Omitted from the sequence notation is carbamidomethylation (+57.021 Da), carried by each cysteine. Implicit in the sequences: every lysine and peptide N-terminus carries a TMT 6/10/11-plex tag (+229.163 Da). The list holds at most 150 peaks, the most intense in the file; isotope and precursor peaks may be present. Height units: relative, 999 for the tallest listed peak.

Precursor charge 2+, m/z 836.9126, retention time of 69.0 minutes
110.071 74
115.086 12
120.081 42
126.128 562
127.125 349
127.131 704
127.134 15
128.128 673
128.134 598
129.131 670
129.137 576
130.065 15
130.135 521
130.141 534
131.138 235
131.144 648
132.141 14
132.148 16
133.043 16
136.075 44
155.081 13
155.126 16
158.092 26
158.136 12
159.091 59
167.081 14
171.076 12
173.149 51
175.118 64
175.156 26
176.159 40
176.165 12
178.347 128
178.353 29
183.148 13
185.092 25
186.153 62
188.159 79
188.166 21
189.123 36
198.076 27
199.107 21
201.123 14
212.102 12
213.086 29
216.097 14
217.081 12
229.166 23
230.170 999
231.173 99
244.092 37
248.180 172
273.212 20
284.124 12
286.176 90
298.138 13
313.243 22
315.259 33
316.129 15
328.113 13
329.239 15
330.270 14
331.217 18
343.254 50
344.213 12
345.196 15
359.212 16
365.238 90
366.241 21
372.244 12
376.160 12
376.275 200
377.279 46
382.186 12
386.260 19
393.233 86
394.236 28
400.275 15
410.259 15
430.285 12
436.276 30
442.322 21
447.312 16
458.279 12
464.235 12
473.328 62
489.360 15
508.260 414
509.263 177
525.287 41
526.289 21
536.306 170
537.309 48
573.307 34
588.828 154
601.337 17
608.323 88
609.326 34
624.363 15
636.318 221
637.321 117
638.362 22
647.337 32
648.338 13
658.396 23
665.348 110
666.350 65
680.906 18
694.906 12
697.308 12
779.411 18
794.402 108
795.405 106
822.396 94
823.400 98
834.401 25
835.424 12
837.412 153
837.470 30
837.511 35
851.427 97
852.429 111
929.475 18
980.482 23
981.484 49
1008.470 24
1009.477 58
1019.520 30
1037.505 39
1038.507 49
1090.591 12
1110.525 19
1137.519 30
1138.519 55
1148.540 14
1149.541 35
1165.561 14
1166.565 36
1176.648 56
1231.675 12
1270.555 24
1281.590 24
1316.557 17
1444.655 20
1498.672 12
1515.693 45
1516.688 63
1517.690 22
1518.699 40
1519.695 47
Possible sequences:
1. YDQWWECK | 99%
Mods: only the fixed ones; Calculated mass: 1671.8121 Da; Backbone bonds with an ion: 7 of 7; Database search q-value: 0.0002; Measured neutral mass: 1671.811 Da; Stretches of unproven order: none
Peak labels: 376.28 (y1), 536.31 (y2), 665.35 (y3), 851.43 (y4), 1037.51 (y5), 1165.56 (y6), 393.23 (b1), 508.26 (b2), 636.32 (b3), 822.40 (b4), 1008.47 (b5), 1137.52 (b6), 647.34 (y3-H2O), 834.40 (y4-NH3), 1148.54 (y6-NH3), 365.24 (a1), 608.32 (a3), 794.40 (a4), 980.48 (a5), 133.04 (imm(C(cam))), 136.08 (imm(Y)), 159.09 (imm(W)), 230.17 (intact tag), 126.13 (reporter ion), 127.13 (reporter ion), 127.13 (reporter ion), 127.13 (reporter ion), 128.13 (reporter ion), 128.13 (reporter ion), 129.13 (reporter ion), 129.14 (reporter ion), 130.14 (reporter ion), 130.14 (reporter ion), 131.14 (reporter ion), 131.14 (reporter ion), 132.14 (reporter ion isotope), 132.15 (reporter ion isotope), 231.17 (intact tag isotope), 366.24 (a1 isotope), 377.28 (y1 isotope), 394.24 (b1 isotope), 509.26 (b2 isotope), 537.31 (y2 isotope), 609.33 (a3 isotope), 637.32 (b3 isotope), 648.34 (y3-H2O isotope), 666.35 (y3 isotope), 795.41 (a4 isotope), 823.40 (b4 isotope), 1038.51 (y5 isotope)

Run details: The study's record names Homo sapiens and Mus musculus. Conditions of this sample: material: patient-derived xenograft tumor; clinical group: ER-positive breast cancer; fraction: 04. The sample was digested using trypsin. How were the spectra acquired? On LTQ Orbitrap, using HCD.